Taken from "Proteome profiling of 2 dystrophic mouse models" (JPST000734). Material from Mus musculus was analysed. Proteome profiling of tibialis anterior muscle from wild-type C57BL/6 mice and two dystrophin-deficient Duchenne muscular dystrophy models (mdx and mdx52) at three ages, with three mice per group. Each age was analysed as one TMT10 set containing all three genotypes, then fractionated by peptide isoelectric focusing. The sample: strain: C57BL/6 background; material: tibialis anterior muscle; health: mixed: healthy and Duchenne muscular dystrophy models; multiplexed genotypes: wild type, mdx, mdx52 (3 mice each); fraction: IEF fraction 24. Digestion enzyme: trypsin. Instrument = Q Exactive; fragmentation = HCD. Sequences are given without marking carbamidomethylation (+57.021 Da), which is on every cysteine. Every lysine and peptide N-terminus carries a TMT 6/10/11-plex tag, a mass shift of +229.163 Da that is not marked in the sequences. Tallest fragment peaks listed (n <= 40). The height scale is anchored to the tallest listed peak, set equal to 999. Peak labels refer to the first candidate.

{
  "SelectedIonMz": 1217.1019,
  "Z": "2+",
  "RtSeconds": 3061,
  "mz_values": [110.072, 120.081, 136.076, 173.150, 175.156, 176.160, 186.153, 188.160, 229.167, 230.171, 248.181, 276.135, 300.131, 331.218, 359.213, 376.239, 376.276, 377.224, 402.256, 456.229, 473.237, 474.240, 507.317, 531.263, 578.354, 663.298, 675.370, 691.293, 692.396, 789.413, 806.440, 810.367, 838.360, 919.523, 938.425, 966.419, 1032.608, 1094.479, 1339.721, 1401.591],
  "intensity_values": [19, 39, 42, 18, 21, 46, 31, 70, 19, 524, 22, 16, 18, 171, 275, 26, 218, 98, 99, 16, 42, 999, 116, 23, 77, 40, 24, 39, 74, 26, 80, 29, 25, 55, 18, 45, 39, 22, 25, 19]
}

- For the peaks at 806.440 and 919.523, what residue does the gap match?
  The spacing comes out at 113.083. That corresponds to leucine or isoleucine (L/I), residue mass 113.084.

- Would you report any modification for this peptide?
  Yes, list deamidation on N2.

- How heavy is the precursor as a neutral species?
  The m/z less the proton mass (1.00728), all multiplied by 2, is 2432.189 Da.

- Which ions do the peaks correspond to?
  376.276 y1 +K | 507.317 y2 +M | 578.354 y3 +A | 692.396 y4 +N | 806.440 y5 +N | 919.523 y6 +L | 1032.608 y7 +L | 1339.721 y10 +SGY | 359.213 b1 +E | 474.240 b2 +N(+0.98) | 531.263 b3 +G | 691.293 b4 +C | 838.360 b5 +F | 966.419 b6 +Q | 1094.479 b7 +Q | 1401.591 b10 +SGY | 675.370 y4-NH3 | 789.413 y5-NH3 | 456.229 b2-H2O | 331.218 a1 | 663.298 a4 | 810.367 a5 | 938.425 a6 | 276.135 internal FQ | 300.131 internal NNA | 120.081 imm(F) | 136.076 imm(Y) | 230.171 tag ion

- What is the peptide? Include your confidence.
  EN(+0.98)GCFQQSGYLLNNAMK
Confidence: firm
Other candidates: none close

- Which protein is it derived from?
  Pregnancy zone protein (Pzp, Q61838), residues 1089 to 1105.